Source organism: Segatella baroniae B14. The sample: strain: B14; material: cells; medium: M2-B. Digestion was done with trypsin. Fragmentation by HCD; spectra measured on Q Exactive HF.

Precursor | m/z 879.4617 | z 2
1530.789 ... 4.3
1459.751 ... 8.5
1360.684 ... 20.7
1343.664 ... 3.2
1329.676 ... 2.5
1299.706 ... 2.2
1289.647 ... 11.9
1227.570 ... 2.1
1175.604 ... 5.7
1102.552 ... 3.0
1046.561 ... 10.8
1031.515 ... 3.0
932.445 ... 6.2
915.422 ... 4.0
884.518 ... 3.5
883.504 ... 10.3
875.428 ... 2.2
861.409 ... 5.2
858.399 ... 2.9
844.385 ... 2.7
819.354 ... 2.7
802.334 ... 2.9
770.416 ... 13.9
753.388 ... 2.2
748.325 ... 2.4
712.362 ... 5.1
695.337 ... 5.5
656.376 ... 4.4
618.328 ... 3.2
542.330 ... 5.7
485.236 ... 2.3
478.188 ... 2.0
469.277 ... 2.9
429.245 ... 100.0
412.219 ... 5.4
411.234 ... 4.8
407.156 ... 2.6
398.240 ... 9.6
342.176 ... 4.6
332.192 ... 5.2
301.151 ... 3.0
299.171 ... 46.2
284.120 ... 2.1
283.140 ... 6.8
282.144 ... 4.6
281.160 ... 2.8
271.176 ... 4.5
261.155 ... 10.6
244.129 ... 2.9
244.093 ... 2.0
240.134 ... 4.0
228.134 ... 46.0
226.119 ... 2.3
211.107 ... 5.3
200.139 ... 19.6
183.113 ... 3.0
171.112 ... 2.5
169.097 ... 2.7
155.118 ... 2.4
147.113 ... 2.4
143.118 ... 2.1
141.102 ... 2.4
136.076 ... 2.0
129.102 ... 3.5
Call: NLAVANEYINNIPANK
Probability correct: 99%
Other candidates: none
PTMs: none
Molecular formula: C77H124N22O25
Error: -1.1 ppm
Explained intensity: 87%
Bonds covered: 14 of 15
From protein: Putative RagB/SusD domain protein (PBR_0605, D8DZJ9)
Protein positions: 496-511
Species: Segatella baroniae
Precursor neutral mass: 1756.909 Da
Residues the ladder does not order: N1-L2
Peaks accounted for:
129.102  y1-H2O
136.076  immonium Y
141.102  int. PA-CO
143.118  int. AV-CO
147.113  y1
169.097  int. PA
171.112  int. AV
200.139  a2
211.107  b2-NH3
228.134  b2
244.093  int. NE
244.129  y2-NH3
261.155  y2
271.176  a3
281.160  b3-H2O
282.144  b3-NH3
283.140  int. PAN
299.171  b3
332.192  y3
342.176  int. INN
398.240  b4
407.156  int. NEY
411.234  y4-H2O
412.219  y4-NH3
429.245  y4
469.277  b5
542.330  y5
656.376  y6
695.337  b7-NH3
712.362  b7
753.388  y7-NH3
770.416  y7
858.399  b8-NH3
875.428  b8
883.504  y8
1046.561  y9
1102.552  b10
1175.604  y10
1289.647  y11
1329.676  b12
1343.664  y12-NH3
1360.684  y12
1459.751  y13
1530.789  y14